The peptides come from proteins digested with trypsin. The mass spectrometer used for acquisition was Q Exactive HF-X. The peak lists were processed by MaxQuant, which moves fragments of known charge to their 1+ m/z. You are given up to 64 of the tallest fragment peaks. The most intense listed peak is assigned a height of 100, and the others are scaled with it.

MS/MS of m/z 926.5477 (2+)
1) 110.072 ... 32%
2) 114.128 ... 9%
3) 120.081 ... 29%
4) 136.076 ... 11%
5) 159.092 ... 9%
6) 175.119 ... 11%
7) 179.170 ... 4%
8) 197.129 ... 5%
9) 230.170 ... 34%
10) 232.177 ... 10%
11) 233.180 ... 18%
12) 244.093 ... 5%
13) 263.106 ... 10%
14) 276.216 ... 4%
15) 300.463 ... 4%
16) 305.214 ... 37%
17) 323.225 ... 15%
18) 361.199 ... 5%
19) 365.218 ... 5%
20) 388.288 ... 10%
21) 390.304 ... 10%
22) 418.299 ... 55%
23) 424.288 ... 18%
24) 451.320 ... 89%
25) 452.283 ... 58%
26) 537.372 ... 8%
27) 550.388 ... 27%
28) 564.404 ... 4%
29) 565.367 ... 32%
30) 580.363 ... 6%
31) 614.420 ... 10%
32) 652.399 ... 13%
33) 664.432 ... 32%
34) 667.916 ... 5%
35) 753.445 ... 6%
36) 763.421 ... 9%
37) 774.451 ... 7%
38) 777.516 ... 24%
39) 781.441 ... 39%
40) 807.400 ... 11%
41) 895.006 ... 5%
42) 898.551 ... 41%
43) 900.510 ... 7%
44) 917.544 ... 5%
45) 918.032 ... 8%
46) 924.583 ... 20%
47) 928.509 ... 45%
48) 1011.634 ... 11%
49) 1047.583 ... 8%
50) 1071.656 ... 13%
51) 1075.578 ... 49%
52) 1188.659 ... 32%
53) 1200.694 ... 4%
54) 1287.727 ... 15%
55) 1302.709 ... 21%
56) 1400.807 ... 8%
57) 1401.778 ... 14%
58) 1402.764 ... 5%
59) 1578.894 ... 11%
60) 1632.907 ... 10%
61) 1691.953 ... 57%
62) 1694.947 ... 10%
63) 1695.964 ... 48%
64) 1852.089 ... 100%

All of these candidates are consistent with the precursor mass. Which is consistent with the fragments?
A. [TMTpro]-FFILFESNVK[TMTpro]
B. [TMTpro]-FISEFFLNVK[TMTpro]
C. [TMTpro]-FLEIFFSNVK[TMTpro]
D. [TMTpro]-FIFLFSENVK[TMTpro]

[TMTpro]-FISEFFLNVK[TMTpro], option B.

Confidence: 99%
Fragment matches: immonium F (120.081); intact tag (305.214); a1 (424.288); y1 (451.320); b1 (452.283); a2 (537.372); y2 (550.388); b2 (565.367); b3 (652.399); y3 (664.432); a4 (753.445); y4 (777.516); b4 (781.441); a5 (900.510); parent-H2O^2 (917.544); parent-NH3^2 (918.032); y5 (924.583); b5 (928.509); a6 (1047.583); y6 (1071.656); b6 (1075.578); b7 (1188.659); y7 (1200.694); y8 (1287.727); b8 (1302.709); y9 (1400.807); b9 (1401.778); parent (1852.089)